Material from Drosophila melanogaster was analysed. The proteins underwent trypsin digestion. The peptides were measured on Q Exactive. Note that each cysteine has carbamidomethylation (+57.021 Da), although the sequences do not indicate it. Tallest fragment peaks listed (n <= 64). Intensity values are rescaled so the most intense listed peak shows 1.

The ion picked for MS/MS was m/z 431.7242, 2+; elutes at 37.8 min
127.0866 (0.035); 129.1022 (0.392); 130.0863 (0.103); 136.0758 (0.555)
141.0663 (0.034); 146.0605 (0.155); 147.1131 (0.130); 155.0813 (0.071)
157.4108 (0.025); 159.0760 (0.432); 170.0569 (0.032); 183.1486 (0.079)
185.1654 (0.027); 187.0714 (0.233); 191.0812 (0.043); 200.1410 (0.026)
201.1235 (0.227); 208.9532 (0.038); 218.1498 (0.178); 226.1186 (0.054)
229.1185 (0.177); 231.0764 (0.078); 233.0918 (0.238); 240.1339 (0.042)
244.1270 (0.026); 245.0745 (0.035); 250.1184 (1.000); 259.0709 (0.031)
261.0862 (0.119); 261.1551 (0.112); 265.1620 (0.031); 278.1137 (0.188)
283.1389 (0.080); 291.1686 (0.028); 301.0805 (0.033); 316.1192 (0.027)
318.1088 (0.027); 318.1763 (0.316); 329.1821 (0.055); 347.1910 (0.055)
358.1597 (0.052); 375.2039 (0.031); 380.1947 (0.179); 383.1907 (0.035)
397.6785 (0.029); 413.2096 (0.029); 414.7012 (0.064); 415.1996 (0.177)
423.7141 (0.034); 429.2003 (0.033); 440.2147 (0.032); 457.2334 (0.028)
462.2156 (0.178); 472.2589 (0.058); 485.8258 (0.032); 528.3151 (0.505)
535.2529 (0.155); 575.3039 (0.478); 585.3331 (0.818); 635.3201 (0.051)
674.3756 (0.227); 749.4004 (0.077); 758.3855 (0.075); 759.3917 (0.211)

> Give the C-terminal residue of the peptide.
That is lysine (K).

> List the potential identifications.
1) NYGPIGNK (0.98)

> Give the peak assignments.
127.09  internal GP-CO
129.10  y1-H2O
130.09  y1-NH3
136.08  immonium Y
147.11  y1
155.08  internal GP
244.13  y2-NH3
250.12  a2
261.09  b2-NH3
261.16  y2
278.11  b2
318.11  b3-NH3
318.18  y3
528.32  y5
585.33  y6
Likely co-fragmented peptide: DAVLDEAK (2+, m/z 430.72): b2 187.07, y2 218.15, y3 347.19, y4 462.22, y5 575.30, y6 674.38